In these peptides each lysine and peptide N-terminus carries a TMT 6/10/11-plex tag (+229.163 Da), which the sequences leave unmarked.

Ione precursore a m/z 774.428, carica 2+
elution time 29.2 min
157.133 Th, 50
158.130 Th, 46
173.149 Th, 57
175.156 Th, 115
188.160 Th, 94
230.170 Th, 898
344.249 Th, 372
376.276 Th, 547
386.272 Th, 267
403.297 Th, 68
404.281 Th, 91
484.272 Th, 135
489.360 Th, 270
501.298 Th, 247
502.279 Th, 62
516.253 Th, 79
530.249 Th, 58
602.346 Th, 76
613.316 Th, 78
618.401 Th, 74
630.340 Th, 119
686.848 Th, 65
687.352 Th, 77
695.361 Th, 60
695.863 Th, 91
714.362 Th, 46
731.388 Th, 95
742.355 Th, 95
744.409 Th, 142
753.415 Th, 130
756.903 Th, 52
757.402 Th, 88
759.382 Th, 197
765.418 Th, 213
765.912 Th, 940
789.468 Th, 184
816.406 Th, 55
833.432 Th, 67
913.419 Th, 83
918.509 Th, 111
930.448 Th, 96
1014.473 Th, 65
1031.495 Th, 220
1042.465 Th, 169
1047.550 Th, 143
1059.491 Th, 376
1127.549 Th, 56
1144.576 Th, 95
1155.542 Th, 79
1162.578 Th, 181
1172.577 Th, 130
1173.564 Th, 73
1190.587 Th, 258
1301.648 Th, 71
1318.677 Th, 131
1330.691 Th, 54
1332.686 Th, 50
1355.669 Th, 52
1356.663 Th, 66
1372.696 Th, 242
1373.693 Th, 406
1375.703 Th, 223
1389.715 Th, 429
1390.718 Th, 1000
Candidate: RDEEGNEIK (confidence 0.99)
Monoisotopic mass: 1546.8357 Da | Backbone bonds with an ion: 8 of 8 | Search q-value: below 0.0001 | Neutral mass: 1546.841 Da | Residues whose order the peaks leave open: none
Annotated peaks: precursor-NH3++ = 765.912, tag ion = 230.170, y1 = 376.276, b7 = 1059.491, y2 = 489.360, b1 = 386.272, b2 = 501.298, a7 = 1031.495, precursor-H2O++ = 765.418, b4 = 759.382, y5 = 789.468, y8 = 1162.578, b7-NH3 = 1042.465, y7 = 1047.550, b2-NH3 = 484.272, b8 = 1172.577, b3 = 630.340, y6 = 918.509, b6 = 930.448, y8-H2O = 1144.576, b4-NH3 = 742.355, a4 = 731.388, b6-NH3 = 913.419, b8-NH3 = 1155.542, b3-NH3 = 613.316, a3 = 602.346, y3 = 618.401, b7++ = 530.249, b5 = 816.406

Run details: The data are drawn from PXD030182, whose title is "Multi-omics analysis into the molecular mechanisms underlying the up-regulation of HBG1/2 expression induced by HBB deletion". Sampled organism(s): Homo sapiens. Sample conditions: strain: HUDEP2; material: cells; mixed conditions: wild type and HBB knockout. The peptides come from proteins digested with trypsin. For these measurements the instrument was LTQ Orbitrap and fragmentation was done by HCD.